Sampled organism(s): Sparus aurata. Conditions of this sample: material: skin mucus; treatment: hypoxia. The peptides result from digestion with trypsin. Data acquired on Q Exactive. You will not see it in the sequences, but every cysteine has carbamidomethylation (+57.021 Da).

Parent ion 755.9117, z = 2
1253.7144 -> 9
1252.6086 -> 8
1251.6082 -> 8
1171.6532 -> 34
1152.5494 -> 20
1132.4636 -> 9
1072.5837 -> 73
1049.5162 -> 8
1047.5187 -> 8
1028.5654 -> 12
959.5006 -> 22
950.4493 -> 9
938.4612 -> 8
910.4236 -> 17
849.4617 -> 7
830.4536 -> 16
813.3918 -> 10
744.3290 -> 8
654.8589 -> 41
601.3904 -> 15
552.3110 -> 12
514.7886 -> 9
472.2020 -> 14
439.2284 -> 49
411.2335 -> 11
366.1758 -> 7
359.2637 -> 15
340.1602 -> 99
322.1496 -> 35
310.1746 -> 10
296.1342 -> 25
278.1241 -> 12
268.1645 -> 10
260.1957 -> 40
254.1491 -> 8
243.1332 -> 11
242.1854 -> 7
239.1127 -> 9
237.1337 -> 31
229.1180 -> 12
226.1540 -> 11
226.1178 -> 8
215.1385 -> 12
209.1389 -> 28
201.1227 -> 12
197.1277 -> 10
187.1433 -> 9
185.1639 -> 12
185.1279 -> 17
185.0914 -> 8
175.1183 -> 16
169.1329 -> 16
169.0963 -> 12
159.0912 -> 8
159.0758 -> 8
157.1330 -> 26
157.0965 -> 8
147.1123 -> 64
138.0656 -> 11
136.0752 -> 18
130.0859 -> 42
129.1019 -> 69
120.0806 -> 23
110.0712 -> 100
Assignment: TTHVLENDLEVLK (confidence 0.99)
Modifications: none; Elemental formula: C66H111N17O23; Theoretical neutral mass: 1509.8039 Da; Protein match: Periplakin (PPL, A0A671V0I1); Location: 964-976; Protein's organism: Sparus aurata; Residues whose order the peaks leave open: N7-D8, L9-E10
Peak labels: imm. H = 110.07 | y1-H2O = 129.10 | y1-NH3 = 130.09 | y1 = 147.11 | b2-H2O = 185.09 | int(DL-CO) = 201.12 | int(HV-CO) = 209.14 | int(LE-CO) = 215.14 | int(DL) = 229.12 | int(HV) = 237.13 | int(TH) = 239.11 | y2-H2O = 242.19 | int(LE) = 243.13 | y2 = 260.20 | b3-H2O = 322.15 | b3 = 340.16 | y3 = 359.26 | a4 = 411.23 | b4 = 439.23 | int(LEND) = 472.20 | b5 = 552.31 | y5 = 601.39 | y11++ = 654.86 | y7 = 830.45 | b8 = 910.42 | y8 = 959.50 | y9 = 1072.58 | b10 = 1152.55 | y10 = 1171.65 | b11 = 1251.61 | b11 isotope = 1252.61